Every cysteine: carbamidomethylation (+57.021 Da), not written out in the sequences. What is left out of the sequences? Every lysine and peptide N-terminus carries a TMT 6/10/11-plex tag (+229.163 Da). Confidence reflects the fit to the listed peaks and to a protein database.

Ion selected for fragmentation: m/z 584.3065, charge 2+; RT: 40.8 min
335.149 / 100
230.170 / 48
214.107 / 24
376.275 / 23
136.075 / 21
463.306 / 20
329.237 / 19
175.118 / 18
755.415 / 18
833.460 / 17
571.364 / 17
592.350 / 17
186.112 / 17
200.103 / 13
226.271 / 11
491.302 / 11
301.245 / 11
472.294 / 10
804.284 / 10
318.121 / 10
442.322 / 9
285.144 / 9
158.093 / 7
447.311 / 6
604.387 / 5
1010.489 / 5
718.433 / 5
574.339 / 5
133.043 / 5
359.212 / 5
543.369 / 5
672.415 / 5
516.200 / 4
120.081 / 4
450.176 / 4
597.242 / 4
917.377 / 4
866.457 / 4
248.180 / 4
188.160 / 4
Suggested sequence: VLEFN[Deamidated]CR (prob. 99%)
Mods: deamidation on N5 | Formula: C48[13C]4H83N12[15N]O15S | Calculated monoisotopic mass: 1166.5957 Da | Matched intensity: 53% | Bonds covered: 6 of 6 | Stretches of unproven order: none
Interpreted peaks: imm F 120.08, imm C(cam) 133.04, y1-NH3 158.09, y1 175.12, cleaved tag 230.17, a1 301.25, y2-NH3 318.12, b1 329.24, y2 335.15, b2 442.32, y3 450.18, a3 543.37, b3 571.36, y4 597.24, b4 718.43, b5 833.46

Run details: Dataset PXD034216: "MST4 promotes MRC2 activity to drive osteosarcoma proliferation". This one is from Homo sapiens. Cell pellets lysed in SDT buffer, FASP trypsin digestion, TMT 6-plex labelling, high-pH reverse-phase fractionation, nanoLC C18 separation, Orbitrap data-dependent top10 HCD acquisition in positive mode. Conditions of this sample: strain: SaOS-2; material: osteosarcoma cells; tmt mix: MST4 overexpression and empty vector control, three replicates each. The enzyme used for digestion was trypsin. Note that the data were acquired on Orbitrap Fusion with HCD fragmentation.